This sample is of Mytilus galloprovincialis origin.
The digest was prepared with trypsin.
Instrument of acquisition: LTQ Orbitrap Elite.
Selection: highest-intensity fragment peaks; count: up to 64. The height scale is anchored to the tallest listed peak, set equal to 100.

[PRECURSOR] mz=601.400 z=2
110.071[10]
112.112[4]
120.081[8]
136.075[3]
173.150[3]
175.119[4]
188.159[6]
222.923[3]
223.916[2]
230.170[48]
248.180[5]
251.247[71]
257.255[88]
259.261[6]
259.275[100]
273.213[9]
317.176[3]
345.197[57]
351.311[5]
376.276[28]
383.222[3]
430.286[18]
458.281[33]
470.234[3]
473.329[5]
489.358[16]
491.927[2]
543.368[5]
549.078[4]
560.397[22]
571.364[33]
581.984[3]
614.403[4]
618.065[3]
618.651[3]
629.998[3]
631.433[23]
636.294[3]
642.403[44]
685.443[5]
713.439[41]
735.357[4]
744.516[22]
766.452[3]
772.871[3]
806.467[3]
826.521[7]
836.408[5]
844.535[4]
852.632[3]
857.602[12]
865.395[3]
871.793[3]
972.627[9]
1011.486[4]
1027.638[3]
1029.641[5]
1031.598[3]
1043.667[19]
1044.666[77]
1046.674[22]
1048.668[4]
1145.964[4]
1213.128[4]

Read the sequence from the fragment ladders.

Precursor: m/z 601.400; charge: 2+; neutral mass: 1200.785 Da.

For the y series, read from the C-terminus and start from water plus a proton (19.018):
y1 376.276: +357.258 = K(+229.16)
y2 489.358: +113.082 = L/I
y3 560.397: +71.039 = A
y4 631.433: +71.036 = A
y5 744.516: +113.083 = L/I
y6 857.602: +113.086 = L/I
Intact peptide (MH+) less the final y ion: 344.19 = D with the terminal +229.16

b ladder from the N-terminus, baseline proton = 1.007:
b1 345.197: +344.190 = D with the terminal +229.16
b2 458.281: +113.084 = L/I
b3 571.364: +113.083 = L/I
b4 642.403: +71.039 = A
b5 713.439: +71.036 = A
b6 826.521: +113.082 = L/I
Final b -> MH+ less water: 357.26 = K(+229.16)

(tmt)-DILAALK(tmt) is the matched peptide, and its calculated mass is 1200.785 Da. The steps do not tell L from I, so the letters chosen there are not shown by the ladders.

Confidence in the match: 0.98
Matched peaks:
mz,ion
230.170,tag ion
345.197,b1+
376.276,y1+
430.286,a2+
458.281,b2+
489.358,y2+
543.368,a3+
560.397,y3+
571.364,b3+
614.403,y4-NH3+
631.433,y4+
642.403,b4+
685.443,a5+
713.439,b5+
744.516,y5+
826.521,b6+
857.602,y6+